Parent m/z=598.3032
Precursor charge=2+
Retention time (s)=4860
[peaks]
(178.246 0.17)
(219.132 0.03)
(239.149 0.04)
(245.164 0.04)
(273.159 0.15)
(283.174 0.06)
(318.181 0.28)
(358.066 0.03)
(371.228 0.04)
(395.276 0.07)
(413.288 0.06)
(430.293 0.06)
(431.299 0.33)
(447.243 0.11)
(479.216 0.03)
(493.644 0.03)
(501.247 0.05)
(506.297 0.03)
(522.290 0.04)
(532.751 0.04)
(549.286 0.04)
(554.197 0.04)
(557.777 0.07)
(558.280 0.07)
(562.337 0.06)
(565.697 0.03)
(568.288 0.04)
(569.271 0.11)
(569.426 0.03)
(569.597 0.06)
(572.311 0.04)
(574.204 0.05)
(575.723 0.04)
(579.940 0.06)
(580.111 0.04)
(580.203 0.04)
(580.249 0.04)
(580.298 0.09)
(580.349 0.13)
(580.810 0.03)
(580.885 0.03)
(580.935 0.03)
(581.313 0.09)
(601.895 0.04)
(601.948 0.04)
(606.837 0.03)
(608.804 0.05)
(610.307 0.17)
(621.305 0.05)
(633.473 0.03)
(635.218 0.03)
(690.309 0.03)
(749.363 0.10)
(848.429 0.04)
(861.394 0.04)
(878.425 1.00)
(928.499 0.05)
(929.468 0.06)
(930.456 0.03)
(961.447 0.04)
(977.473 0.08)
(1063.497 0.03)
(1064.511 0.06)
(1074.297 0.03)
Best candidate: GLFPGNYVESI
Probability: 99%
Mods: none
Elemental formula: C56H82N12O17
Error: -0.2 ppm
Intensity explained: 42%
Cleavages seen: 6 of 10
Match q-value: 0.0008
Precursor neutral mass: 1194.592 Da
Residues the ladder does not order: G1-F3, P4-N6
Explained peaks: 219.132 is y2, 318.181 is b3, 447.243 is y4, 479.216 is internal YVES, 568.288 is b6-H2O, 569.271 is b6-NH3, 610.307 is y5, 749.363 is b7, 848.429 is b8, 861.394 is y8-NH3, 878.425 is y8, 977.473 is b9, 1064.511 is b10

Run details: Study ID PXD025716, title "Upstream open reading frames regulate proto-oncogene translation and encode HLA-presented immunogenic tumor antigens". The specimen is from Homo sapiens. Recorded for this sample: material: CD34-enriched hematopoietic progenitor cells from mobilized blood; clinical group: benign (no hematological malignancy); extract: HLA class I peptides (W6/32 immunoaffinity); method: nano-LC-MS/MS, Orbitrap Fusion Lumos, CID, positive. Measurement was carried out with no protease digestion. Fragmentation method: CID.